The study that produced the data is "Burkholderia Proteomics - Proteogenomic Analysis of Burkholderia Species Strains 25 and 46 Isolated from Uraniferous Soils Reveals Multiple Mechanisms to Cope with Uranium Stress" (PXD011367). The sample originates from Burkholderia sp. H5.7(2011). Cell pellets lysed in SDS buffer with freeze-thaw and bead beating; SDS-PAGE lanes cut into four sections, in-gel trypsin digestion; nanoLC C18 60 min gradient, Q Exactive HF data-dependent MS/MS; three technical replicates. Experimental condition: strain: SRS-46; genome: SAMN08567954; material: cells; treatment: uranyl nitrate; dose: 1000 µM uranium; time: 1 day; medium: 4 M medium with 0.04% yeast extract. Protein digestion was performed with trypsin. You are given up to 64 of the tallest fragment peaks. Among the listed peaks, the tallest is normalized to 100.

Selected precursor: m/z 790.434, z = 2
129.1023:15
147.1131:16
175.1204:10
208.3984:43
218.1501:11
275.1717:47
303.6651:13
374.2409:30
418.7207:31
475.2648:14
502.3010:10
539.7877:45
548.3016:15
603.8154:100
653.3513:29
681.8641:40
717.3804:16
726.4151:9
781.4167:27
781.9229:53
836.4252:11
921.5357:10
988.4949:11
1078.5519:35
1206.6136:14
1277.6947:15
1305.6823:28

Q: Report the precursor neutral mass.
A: M = (m/z − 1.00728) × 2 = 1578.853 Da.

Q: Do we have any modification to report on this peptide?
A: No modification to report.

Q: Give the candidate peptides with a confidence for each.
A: RLTAEHQIEQVGAK
Estimated confidence: 99%
Runners-up: n/a

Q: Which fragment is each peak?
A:
mz,ion
147.1131,y1
218.1501,y2
275.1717,y3
374.2409,y4
502.3010,y5
836.4252,b7
418.7207,b7(2+)
475.2648,b8(2+)
1078.5519,b9
539.7877,b9(2+)
1206.6136,b10
603.8154,b10(2+)
1305.6823,b11
653.3513,b11(2+)
681.8641,b12(2+)
717.3804,b13(2+)
129.1023,y1-18
726.4151,y7-18
1277.6947,a11
781.4167,precursor-18(2+)
781.9229,precursor-17(2+)

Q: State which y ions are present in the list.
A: y1, y2, y3, y4 and y5.